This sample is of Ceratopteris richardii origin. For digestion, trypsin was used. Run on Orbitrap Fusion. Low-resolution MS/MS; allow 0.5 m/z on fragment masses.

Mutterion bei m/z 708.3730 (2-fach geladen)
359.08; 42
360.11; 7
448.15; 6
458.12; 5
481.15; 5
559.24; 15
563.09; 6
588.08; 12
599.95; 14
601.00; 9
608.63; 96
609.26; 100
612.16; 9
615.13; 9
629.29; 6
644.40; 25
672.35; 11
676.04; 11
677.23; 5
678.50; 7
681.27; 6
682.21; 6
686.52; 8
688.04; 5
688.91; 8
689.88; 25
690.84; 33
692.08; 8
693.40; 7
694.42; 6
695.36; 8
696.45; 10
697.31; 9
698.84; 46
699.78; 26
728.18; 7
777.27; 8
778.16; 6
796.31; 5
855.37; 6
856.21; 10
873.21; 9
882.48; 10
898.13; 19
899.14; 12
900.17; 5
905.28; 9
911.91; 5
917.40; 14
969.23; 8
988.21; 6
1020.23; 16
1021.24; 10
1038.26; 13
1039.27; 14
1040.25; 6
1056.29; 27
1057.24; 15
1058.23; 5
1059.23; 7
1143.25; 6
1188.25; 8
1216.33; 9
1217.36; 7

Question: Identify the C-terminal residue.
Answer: Lysine [K].

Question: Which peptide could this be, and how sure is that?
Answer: AGAPVDQTIDTLSK
Estimated probability: 0.99

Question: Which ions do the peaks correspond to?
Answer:
448.15 → y4
777.27 → y7 +TID
905.28 → y8 +Q
609.26 → y11^2 +PVD
644.40 → y12^2 +A

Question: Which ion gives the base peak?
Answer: The m/z 609.26 peak is y11^2, meaning the last 11 residues (PVDQTIDTLSK), charge 2+.

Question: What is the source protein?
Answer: 6-phosphogluconate dehydrogenase, decarboxylating (KP509_25G061600, A0A8T2RTT1), residues 82 to 95.